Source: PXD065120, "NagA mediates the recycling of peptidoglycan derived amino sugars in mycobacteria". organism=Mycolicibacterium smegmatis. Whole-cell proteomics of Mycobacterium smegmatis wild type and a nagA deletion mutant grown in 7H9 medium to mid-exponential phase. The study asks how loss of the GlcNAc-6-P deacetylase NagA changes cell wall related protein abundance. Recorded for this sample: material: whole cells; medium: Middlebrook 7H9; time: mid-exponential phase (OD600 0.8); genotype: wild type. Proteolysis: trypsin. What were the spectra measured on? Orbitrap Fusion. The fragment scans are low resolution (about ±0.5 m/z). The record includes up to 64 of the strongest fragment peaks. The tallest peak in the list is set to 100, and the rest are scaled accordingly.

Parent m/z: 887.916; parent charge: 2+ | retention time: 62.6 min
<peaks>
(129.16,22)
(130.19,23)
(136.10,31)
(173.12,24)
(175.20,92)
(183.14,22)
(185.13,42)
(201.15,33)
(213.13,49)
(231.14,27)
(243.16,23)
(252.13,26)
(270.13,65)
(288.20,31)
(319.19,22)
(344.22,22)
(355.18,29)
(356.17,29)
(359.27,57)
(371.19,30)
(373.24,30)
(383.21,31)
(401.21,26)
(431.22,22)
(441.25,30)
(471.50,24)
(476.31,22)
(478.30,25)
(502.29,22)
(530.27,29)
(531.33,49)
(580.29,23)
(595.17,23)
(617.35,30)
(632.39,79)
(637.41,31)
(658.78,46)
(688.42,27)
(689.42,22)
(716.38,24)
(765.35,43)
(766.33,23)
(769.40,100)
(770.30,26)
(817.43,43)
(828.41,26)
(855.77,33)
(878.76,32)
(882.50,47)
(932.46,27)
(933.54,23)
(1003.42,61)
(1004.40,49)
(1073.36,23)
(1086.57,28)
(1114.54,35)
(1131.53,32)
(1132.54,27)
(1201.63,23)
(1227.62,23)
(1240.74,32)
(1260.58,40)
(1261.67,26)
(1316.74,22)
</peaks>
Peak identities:
| m/z | ion |
|---|---|
| 175.20 | y1 +R |
| 359.27 | y3 +LA |
| 531.33 | y5 +GD |
| 632.39 | y6 +T |
| 769.40 | y7 +H |
| 882.50 | y8 +L |
| 1086.57 | y10 +GF |
| 1201.63 | y11 +D |
| 1316.74 | y12 +D |
| 658.78 | y12(2+) |
| 716.38 | y13(2+) +D |
| 231.14 | b2 +ET |
| 344.22 | b3 +I |
| 765.35 | b14(2+) |
| 213.13 | b2-H2O |
| 441.25 | b4-H2O |
| 431.22 | a4 |
| 878.76 | prec-H2O(2+) |
| 770.30 | y7 M+1 |
Proposed peptide: ETIDDDGFLHTGDLAR, probability 0.99
Monoisotopic mass: 1773.8170 Da; Matched intensity: 38%; Backbone bonds with an ion: 12 of 15; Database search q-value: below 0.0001; From protein: 4-coumarate CoA ligase (MSMEI_2300, I7FB52); Taxon: Mycolicibacterium smegmatis